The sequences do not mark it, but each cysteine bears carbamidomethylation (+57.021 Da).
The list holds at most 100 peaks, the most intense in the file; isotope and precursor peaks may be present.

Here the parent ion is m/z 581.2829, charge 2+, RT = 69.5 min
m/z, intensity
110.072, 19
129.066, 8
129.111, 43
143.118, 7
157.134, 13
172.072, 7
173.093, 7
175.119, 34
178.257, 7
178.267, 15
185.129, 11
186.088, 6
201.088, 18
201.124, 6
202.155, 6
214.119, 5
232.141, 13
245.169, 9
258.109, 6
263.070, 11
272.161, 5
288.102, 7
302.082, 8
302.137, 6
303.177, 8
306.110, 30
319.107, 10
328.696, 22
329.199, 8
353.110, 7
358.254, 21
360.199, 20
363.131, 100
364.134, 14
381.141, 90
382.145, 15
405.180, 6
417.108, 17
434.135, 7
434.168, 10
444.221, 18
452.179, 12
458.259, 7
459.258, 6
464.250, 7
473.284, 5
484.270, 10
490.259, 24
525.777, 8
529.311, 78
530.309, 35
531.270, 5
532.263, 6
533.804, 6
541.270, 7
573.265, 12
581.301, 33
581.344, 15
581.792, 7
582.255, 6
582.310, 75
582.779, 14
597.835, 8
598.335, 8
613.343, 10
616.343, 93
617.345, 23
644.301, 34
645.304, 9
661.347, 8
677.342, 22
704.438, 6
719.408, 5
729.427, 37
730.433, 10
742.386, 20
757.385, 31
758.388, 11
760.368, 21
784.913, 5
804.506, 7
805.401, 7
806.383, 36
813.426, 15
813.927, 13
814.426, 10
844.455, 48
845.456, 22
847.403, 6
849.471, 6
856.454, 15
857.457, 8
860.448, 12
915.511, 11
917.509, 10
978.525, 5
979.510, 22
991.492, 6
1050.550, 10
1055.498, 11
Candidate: GTM(ox)VLAEPDGR - 0.90
Modifications: oxidation on M3
Chemical formula: C47H80N14O18S
Calculated monoisotopic mass: 1160.5496 Da
Error: +1.4 ppm
Explained intensity: 13%
Backbone bonds with an ion: 7 of 10
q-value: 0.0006
Protein: Large ribosomal subunit protein bL35 (rpmI, Q2KDK2)
Residues: 46-56
Organism: Rhizobium etli
Order taken from the database: G1-M3, P8-D9
Fragment ions: 175.119 -> y1 | 232.141 -> y2 | 288.102 -> b3-H2O | 306.110 -> b3 | 405.180 -> b4 | 444.221 -> y4 | 573.265 -> y5 | 644.301 -> y6 | 645.304 -> y6 iso1 | 757.385 -> y7 | 758.388 -> y7 iso1 | 856.454 -> y8 | 857.457 -> y8 iso1
Probable second peptide in the scan: GNM(ox)DLSPSGIR [z=2] - 172.072 -> b2 | 319.107 -> b3 | 434.135 -> b4 | 529.311 -> y5 | 616.343 -> y6 | 729.427 -> y7 | 844.455 -> y8 | 991.492 -> y9

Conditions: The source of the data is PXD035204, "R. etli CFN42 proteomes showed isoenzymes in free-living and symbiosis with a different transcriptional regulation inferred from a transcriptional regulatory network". The sample under study is from Rhizobium etli CFN 42. Conditions of this sample: strain: CFN42; material: free-living cells; setting: free-living culture; time: 6 h growth; medium: minimal medium with ammonium chloride and succinate. For digestion, trypsin was used. Instrument: LTQ, HCD.